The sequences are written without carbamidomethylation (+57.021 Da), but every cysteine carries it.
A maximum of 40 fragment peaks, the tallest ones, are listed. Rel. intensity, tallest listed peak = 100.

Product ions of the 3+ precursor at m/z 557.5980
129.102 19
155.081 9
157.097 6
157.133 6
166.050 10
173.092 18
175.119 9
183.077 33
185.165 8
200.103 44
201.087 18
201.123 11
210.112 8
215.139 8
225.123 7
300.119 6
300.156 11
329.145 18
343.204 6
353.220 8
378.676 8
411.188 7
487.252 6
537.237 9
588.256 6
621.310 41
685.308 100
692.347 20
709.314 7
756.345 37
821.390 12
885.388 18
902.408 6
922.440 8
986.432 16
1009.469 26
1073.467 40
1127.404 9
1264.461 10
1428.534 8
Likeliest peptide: AQELGVSTEAPEM[+15.9949]HR (very strong)
Mods: oxidation on M13
Formula: C68H111N21O26S
Error: -0.5 ppm
Explained intensity: 79%
Bond coverage: 9 of 14
Measured neutral mass: 1669.772 Da
Assigned peaks: y1 175.119, y4 588.256, y5 685.308, y6 756.345, y6^2 378.676, y7 885.388, y8 986.432, y9 1073.467, y9^2 537.237, b2 200.103, b3 329.145, y5-CH4SO 621.310, y6-CH4SO 692.347, y7-CH4SO 821.390, y8-CH4SO 922.440, y9-CH4SO 1009.469, b2-NH3 183.077, internal GV-CO 129.102, internal GV 157.097, internal EA-CO 173.092, internal EA 201.087, internal ELG 300.156

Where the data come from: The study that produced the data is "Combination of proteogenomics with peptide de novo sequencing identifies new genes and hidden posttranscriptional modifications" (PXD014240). The sample was sourced from Sordaria macrospora. Sample conditions: strain: R19027 (wild type); genotype: wild type; genome: PRJNA391581; material: mycelium; time: 7 days; medium: BMM liquid medium; method: trypsin digestion, pH 8. Proteins were digested with trypsin.